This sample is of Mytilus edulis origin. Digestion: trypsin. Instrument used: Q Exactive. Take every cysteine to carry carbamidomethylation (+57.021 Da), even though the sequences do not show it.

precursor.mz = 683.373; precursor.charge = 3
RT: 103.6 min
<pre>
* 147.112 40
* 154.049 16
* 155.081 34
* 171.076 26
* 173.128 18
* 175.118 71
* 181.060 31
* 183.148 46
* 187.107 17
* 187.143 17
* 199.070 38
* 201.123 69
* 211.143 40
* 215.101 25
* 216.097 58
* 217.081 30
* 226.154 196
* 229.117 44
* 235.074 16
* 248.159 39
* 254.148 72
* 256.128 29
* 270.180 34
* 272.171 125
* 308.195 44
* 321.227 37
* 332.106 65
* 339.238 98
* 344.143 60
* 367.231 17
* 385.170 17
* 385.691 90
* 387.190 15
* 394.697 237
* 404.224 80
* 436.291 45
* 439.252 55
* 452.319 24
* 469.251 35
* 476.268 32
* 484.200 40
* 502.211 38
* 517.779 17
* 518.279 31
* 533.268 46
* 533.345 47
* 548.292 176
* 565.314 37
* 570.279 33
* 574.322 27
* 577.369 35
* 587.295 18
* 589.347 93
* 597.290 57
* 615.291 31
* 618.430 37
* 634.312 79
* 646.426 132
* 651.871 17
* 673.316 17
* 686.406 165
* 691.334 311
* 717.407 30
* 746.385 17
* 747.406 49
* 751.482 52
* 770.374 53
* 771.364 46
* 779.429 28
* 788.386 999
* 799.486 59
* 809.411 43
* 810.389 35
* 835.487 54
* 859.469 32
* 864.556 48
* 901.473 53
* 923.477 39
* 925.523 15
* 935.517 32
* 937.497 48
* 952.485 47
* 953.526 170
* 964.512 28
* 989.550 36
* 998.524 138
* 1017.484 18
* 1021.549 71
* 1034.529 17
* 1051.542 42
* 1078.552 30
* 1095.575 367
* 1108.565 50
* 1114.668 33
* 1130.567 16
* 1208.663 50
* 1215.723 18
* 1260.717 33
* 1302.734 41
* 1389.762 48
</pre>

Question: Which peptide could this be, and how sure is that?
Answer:
1. GTIDDIPKLPPLPGTETQR (0.99)

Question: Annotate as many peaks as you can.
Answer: PG internal at 155.081, y1 at 175.118, IP-CO internal at 183.148, ID-CO internal at 201.123, IP internal at 211.143, PK internal at 226.154, ID internal at 229.117, b3-H2O at 254.148, PGT internal at 256.128, LPP internal at 308.195, IPK internal at 339.238, IDD internal at 344.143, PGTE internal at 385.170, y7-H2O++ at 385.691, b4 at 387.190, y7++ at 394.697, y3 at 404.224, PKLP internal at 436.291, IPKL internal at 452.319, b5-H2O at 484.200, b5 at 502.211, y4 at 533.268, PKLPP internal at 533.345, y10++ at 548.292, b11-H2O++ at 565.314, b11++ at 574.322, b6-H2O at 597.290, b6 at 615.291, y5 at 634.312, PKLPPL internal at 646.426, y6 at 691.334, y13++ at 717.407, y7-H2O at 770.374, y7-NH3 at 771.364, y7 at 788.386, y8 at 901.473, b9-H2O at 935.517, b18++ at 937.497, b9 at 953.526, y9 at 998.524, y10-NH3 at 1078.552, y10 at 1095.575, y11 at 1208.663, b12 at 1260.717

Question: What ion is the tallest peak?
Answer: m/z 788.386 represents y7, namely the last 7 residues (PGTETQR), charge 1+.

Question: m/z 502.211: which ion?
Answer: The peak at m/z 502.211 is assigned to b5, which represents the first 5 residues (GTIDD), charge 1+.